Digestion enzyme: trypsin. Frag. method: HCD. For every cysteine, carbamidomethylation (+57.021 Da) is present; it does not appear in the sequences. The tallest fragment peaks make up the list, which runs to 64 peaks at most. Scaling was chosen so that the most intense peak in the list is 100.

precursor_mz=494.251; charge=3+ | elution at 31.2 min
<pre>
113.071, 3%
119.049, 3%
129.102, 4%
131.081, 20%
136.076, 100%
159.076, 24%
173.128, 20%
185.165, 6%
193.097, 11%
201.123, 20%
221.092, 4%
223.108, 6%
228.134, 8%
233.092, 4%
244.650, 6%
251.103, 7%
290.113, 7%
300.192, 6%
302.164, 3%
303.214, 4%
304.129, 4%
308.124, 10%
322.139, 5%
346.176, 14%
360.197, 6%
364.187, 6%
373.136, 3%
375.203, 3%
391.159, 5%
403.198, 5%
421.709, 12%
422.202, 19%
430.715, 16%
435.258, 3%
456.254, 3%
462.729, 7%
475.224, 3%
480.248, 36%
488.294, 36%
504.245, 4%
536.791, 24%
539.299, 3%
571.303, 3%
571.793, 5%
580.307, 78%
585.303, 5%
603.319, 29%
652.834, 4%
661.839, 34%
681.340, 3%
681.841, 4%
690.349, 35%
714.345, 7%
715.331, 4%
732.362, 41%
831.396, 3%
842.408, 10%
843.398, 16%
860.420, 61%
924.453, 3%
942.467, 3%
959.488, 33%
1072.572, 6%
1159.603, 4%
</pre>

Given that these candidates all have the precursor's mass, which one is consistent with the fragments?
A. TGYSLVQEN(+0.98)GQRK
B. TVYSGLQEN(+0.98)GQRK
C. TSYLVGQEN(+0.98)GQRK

A. The number of matched b and y ions is 18 for A, 11 for B and 9 for C.

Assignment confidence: 99%
Peak annotations: {"y2": 303.214, "y4": 488.294, "y4++": 244.650, "y5": 603.319, "y5++": 302.164, "y6": 732.362, "y7": 860.420, "y7++": 430.715, "y8": 959.488, "y8++": 480.248, "y9": 1072.572, "y9++": 536.791, "y10": 1159.603, "y10++": 580.307, "y11++": 661.839, "y12++": 690.349, "b2": 159.076, "b3": 322.139, "y1-H2O": 129.102, "y6-H2O": 714.345, "y6-NH3": 715.331, "y7-H2O": 842.408, "y7-NH3": 843.398, "y7-H2O++": 421.709, "y7-NH3++": 422.202, "y8-NH3": 942.467, "y10-H2O++": 571.303, "y10-NH3++": 571.793, "y11-H2O++": 652.834, "y12-H2O++": 681.340, "y12-NH3++": 681.841, "b3-H2O": 304.129, "b4-H2O": 391.159, "b5-H2O": 504.245, "a2": 131.081, "int. SL-CO": 173.128, "int. GY-CO": 193.097, "int. SL": 201.123, "int. GY": 221.092, "int. YS-CO": 223.108, "int. VQ": 228.134, "int. YS-H2O": 233.092, "int. YS": 251.103, "int. GYS-H2O": 290.113, "int. SLV": 300.192, "int. GYS": 308.124, "int. YSL-H2O": 346.176, "int. YSL": 364.187, "int. QEN(+0.98)": 373.136, "immonium Y": 136.076}